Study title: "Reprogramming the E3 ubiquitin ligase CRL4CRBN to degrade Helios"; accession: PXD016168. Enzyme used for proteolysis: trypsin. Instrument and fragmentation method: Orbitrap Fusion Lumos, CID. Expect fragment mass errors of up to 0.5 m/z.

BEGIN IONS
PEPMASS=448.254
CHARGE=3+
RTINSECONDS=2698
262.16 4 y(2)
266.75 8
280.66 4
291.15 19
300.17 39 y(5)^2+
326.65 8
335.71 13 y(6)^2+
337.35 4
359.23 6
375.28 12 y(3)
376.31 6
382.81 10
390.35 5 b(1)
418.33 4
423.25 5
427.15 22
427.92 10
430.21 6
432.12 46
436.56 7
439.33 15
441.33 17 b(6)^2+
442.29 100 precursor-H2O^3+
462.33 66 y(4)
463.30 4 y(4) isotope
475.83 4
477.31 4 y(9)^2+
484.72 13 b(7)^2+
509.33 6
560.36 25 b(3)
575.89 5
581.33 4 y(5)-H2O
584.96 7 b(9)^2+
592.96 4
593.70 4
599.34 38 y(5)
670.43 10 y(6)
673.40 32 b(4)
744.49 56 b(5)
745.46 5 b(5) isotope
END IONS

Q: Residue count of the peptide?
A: The peptide is 10 residues long.

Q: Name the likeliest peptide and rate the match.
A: [TMT6plex]-C[Carbamidomethyl]LGLAHSLSR
Match confidence: 0.99
Competing matches: none

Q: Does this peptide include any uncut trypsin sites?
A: No.

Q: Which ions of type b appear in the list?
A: b1, b3, b4, b5, b6, b7 and b9.

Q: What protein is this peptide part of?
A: Nucleolar protein 58 (NOP58, Q9Y2X3), residues 139 to 148.

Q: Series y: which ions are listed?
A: y2, y3, y4, y5, y6 and y9.